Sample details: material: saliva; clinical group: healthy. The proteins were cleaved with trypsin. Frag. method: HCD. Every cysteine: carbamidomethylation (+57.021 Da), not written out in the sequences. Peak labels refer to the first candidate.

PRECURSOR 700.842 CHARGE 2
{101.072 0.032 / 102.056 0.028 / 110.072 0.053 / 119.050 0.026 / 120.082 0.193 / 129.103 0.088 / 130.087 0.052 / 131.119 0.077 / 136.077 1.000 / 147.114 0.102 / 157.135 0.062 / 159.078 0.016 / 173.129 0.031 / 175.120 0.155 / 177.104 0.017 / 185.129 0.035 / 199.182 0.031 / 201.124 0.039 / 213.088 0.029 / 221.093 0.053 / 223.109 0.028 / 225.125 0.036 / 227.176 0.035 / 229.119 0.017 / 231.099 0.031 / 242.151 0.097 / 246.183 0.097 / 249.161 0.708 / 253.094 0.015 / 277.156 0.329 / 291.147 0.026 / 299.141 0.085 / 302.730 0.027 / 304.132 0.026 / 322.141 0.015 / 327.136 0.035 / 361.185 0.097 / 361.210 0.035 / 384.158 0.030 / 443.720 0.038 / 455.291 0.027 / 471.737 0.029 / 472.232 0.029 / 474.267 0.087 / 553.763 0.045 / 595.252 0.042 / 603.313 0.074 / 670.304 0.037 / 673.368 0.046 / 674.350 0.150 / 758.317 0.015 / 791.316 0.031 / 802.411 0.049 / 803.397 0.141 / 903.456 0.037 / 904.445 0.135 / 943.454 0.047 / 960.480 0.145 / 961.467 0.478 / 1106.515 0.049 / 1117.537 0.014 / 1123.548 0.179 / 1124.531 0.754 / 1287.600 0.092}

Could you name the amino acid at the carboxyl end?
R = arginine.

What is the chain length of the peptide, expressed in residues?
A total of 12 residues.

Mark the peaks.
* 175.12 = y1+ +R
* 361.19 = y3+ +GE
* 474.27 = y4+ +I
* 603.31 = y5+ +Q[+0.9840]
* 674.35 = y6+ +A
* 803.40 = y7+ +E
* 904.45 = y8+ +T
* 961.47 = y9+ +G
* 1124.53 = y10+ +Y
* 1287.60 = y11+ +Y
* 277.16 = b2+ +IY
* 443.72 = y8-H2O++
* 943.45 = y9-H2O+
* 472.23 = y9-H2O++
* 1106.52 = y10-H2O+
* 553.76 = y10-H2O++
* 249.16 = a2+
* 159.08 = internal GT
* 213.09 = internal TE-H2O
* 221.09 = internal YG
* 231.10 = internal TE
* 299.14 = internal YY-CO
* 304.13 = internal YGT-H2O
* 322.14 = internal YGT
* 327.14 = internal YY
* 384.16 = internal YYG
* 102.06 = immonium E
* 136.08 = immonium Y

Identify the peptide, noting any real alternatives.
IYYGTEAQ[+0.9840]IGER - near certain

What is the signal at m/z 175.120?
The peak at m/z 175.120 is the ion y1+, which here means the last residue (R), charge 1+.

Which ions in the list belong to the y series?
y1, y3, y4, y5, y6, y7, y8, y9, y10 and y11.

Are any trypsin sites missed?
None were missed.